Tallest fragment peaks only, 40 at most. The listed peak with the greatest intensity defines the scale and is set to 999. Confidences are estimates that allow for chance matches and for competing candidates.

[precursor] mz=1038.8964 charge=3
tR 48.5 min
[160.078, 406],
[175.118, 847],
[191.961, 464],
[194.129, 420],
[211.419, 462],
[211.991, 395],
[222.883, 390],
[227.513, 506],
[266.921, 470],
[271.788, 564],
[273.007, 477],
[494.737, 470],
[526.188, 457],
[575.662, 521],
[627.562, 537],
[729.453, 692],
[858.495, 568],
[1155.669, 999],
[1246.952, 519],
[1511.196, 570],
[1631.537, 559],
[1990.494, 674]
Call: KTPDAILTSVGILTTGFDEPTVETIILNR
Confidence: 0.60
Precursor neutral mass: 3113.667 Da
Labelled peaks: 175.118 [y(1)], 729.453 [y(6)], 858.495 [y(7)], 1155.669 [y(10)]

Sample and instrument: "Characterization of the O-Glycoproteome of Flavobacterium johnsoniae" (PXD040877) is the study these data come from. The origin of the sample is Flavobacterium johnsoniae UW101. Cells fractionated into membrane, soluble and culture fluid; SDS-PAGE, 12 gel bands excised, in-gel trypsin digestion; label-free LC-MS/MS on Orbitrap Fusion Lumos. Sample conditions: strain: UW101; material: soluble fraction; extract: SDS-PAGE gel bands, trypsin digest. Digestion of the proteins employed trypsin. The mass spectrometer was Orbitrap Fusion Lumos.